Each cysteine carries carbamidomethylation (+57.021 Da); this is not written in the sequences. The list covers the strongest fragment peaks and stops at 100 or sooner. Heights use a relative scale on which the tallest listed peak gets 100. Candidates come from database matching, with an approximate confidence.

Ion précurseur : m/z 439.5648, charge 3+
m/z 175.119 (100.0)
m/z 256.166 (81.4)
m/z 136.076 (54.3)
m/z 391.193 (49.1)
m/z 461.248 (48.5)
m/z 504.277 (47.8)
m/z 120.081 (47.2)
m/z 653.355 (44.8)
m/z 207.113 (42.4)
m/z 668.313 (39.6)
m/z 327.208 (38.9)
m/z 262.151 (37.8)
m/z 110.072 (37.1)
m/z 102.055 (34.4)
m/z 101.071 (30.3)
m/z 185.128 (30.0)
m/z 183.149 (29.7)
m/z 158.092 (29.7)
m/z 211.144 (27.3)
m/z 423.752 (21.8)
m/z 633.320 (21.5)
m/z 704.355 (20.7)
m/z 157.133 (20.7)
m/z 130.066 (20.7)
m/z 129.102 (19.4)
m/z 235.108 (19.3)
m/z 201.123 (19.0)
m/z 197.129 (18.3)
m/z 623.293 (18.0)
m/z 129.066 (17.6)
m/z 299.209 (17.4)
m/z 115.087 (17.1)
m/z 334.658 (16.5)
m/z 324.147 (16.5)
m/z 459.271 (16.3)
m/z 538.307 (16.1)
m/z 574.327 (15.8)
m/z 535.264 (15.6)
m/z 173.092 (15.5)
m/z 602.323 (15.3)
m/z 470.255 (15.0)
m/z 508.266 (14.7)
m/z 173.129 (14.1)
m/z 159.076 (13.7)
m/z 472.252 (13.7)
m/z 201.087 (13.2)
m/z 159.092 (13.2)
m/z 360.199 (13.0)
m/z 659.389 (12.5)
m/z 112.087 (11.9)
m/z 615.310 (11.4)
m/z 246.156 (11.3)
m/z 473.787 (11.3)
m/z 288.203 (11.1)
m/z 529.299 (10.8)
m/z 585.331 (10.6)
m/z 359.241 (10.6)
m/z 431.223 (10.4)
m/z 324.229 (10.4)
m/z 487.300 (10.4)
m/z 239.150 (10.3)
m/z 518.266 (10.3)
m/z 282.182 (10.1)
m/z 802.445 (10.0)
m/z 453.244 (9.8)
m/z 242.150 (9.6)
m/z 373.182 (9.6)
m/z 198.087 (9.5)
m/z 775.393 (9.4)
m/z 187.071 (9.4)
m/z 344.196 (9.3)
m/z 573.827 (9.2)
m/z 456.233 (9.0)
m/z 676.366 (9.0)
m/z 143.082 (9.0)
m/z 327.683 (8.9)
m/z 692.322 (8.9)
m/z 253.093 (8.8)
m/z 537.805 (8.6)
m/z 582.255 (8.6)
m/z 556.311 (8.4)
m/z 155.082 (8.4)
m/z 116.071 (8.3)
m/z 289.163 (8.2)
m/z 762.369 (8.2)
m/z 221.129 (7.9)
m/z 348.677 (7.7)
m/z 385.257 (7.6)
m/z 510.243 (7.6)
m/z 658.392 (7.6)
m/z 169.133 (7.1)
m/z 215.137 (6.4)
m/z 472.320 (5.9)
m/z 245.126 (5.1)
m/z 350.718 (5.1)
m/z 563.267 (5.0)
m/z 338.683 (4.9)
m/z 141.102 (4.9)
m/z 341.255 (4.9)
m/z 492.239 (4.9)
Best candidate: AGLQTAAAEIESR
Estimated probability: 99%
Theoretical neutral mass: 1315.6732 Da; Error: -0.5 ppm; Matched intensity: 25%; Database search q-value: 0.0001; From protein: Short-chain dehydrogenase/reductase (FRAAL3477, Q0RK39); Location: 50-62; Species: Frankia alni; Precursor neutral mass: 1315.673 Da; Order taken from the database: A1-G2, Q4-A6
Assignments: 175.119 -> y1 | 262.151 -> y2 | 391.193 -> y3 | 504.277 -> y4 | 633.320 -> y5 | 704.355 -> y6 | 775.393 -> y7 | 129.066 -> b2 | 242.150 -> b3 | 158.092 -> y1-NH3 | 245.126 -> y2-NH3 | 373.182 -> y3-H2O | 615.310 -> y5-H2O | 453.244 -> b5-H2O | 101.071 -> a2 | 102.055 -> imm. E | 112.087 -> imm. R-NH3
Looks chimeric with: RVSELAGEILAR, 3+, precursor 438.59. Ions: 246.156 -> y2 | 359.241 -> y3 | 472.252 -> b4 | 585.331 -> b5 | 658.392 -> y6

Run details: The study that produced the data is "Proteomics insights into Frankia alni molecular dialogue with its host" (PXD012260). Material from Frankia alni ACN14a was analysed. Proteolytic enzyme: trypsin. The measurements were made on Q Exactive.